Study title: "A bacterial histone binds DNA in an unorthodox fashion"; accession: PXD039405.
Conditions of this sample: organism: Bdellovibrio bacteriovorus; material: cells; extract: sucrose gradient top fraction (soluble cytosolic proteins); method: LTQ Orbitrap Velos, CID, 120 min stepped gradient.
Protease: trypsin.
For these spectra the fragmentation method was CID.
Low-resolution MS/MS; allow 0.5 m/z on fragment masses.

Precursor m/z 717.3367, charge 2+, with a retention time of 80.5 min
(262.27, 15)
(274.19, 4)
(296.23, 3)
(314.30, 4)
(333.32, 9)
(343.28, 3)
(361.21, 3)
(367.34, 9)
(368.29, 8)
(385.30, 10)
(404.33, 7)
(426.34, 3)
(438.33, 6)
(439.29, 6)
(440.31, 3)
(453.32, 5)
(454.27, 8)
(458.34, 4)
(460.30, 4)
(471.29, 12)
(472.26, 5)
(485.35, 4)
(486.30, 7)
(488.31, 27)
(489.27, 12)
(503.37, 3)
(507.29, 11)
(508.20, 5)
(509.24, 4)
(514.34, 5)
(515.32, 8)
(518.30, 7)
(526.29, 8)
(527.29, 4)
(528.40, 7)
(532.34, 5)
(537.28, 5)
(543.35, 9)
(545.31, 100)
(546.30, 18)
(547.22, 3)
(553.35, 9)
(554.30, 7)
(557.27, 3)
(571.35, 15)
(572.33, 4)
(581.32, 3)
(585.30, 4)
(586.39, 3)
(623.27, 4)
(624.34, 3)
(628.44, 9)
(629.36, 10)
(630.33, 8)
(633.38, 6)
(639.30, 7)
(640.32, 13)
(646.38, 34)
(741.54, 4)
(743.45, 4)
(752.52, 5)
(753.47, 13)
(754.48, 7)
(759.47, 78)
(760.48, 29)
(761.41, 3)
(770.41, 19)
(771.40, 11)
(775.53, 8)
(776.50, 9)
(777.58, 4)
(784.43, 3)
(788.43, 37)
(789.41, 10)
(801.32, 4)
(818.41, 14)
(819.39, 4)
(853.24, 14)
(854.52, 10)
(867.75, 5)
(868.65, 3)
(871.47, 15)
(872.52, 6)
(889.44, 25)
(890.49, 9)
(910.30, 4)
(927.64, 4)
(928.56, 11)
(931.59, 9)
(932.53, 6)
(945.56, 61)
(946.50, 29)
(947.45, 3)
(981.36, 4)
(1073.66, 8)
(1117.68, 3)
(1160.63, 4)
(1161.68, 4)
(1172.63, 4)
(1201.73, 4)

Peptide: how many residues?
A total of 13 residues.

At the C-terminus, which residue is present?
R, that is, arginine.

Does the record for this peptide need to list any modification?
No modifications to list.

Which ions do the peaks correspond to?
y2 262.27, y4 488.31, y5 545.31, y6 646.38, y7 759.47, y8 945.56, y9 1073.66, y10 1160.63, b3 274.19, b4 361.21, b5 489.27, b7 788.43, b8 889.44, b9 946.50, b11 1172.63, y6-17 629.36, y7-18 741.54, b4-18 343.28, b7-18 770.41, b8-18 871.47, b5-18 or y4-17 471.29, y8-17 or b9-18 928.56, y5 13C 546.30, y7 13C 760.48, b7 13C 789.41, b8 13C 890.49, b9 13C 947.45, y10 13C 1161.68

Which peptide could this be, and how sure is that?
SGESQWITGPESR
Est. probability: 0.99
Runners-up: none found

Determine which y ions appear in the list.
y2, y4, y5, y6, y7, y8, y9 and y10.

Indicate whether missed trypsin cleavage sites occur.
None.

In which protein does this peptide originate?
Riboflavin biosynthesis protein RibD (B9G79_01785, A0A1Z3N4P9, Bdellovibrio bacteriovorus), residues 191 to 203; it is shared, with other genes numbering 1.